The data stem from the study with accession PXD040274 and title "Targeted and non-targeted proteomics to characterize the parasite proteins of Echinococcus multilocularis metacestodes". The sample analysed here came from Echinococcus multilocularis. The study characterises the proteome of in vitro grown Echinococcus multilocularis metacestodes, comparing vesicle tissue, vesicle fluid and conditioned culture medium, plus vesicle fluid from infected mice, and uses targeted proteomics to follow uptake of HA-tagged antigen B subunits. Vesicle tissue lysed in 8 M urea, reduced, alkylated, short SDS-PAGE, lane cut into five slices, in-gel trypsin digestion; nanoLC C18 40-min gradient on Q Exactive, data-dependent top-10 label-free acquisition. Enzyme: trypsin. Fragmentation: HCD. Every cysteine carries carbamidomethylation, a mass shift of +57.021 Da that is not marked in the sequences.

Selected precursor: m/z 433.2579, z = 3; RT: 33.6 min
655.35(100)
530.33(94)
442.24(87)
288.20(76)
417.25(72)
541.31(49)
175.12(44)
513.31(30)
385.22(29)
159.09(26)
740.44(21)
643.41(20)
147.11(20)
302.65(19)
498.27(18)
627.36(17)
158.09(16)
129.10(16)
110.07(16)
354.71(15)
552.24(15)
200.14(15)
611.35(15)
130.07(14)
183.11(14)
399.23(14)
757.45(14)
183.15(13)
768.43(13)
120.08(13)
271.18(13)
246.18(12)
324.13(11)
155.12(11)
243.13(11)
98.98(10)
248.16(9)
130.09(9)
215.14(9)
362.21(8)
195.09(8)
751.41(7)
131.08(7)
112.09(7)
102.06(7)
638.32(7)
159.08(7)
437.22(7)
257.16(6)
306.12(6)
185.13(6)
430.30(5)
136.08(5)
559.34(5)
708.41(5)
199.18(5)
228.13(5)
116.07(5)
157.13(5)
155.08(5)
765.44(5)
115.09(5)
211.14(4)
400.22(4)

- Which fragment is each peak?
  175.12 y1, 288.20 y2, 417.25 y3, 530.33 y4, 643.41 y5, 757.45 y6, 385.22 b3, 442.24 b4, 541.31 b5, 655.35 b6, 768.43 b7, 158.09 y1-17, 271.18 y2-17, 399.23 y3-18, 400.22 y3-17, 638.32 b6-17, 751.41 b7-17, 513.31 a5, 627.36 a6, 740.44 a7, 200.14 internal-NI-28, 215.14 internal-LE-28, 228.13 internal-NI, 243.13 internal-LE, 102.06 Imm-E, 112.09 Imm-R-17

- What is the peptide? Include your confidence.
  RIDGVNILELR
Confidence: confident
Alternative assignments: -

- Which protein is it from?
  UDP-N-acetylglucosamine diphosphorylase (EmuJ_000774100, A0A068Y6L6), residues 488 to 498.

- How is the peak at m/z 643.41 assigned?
  Ion y5 is the peak at m/z 643.41: the last 5 residues (ILELR), charge 1+.

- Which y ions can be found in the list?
  y1, y2, y3, y4, y5 and y6.